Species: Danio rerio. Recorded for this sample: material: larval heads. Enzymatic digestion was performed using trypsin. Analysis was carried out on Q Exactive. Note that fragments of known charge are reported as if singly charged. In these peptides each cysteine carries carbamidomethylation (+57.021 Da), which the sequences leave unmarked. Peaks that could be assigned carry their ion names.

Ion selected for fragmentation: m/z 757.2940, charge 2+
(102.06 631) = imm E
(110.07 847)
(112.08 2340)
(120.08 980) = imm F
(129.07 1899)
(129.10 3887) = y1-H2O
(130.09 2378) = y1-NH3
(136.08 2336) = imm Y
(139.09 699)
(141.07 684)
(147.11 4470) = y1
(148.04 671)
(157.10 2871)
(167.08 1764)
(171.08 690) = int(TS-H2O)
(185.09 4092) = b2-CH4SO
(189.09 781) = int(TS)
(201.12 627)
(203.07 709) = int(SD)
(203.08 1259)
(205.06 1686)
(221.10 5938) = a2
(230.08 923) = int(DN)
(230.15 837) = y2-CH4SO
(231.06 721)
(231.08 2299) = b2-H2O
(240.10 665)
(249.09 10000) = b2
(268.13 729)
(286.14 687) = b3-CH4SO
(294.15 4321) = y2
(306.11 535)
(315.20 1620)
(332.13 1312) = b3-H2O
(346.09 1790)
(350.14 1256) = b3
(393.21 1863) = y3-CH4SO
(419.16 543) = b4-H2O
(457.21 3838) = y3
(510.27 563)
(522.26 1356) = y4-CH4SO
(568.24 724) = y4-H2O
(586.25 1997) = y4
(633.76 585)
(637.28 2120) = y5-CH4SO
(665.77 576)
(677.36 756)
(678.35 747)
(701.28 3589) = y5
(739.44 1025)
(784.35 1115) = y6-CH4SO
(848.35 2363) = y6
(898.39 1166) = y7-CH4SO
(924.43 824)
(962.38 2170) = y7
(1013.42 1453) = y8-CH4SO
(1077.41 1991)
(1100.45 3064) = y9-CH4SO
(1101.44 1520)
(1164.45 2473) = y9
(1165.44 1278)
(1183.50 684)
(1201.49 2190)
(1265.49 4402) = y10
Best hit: M[+15.9949]TTSDNFDEYM[+15.9949]K (confident)
Chemical formula: C62H92N14O26S2; Mass error: -0.9 ppm; Matched intensity: 71%; Backbone bonds with an ion: 9 of 11; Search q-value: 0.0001; Protein's organism: Danio rerio; Residues the ladder does not order: M1-T2, S4-D5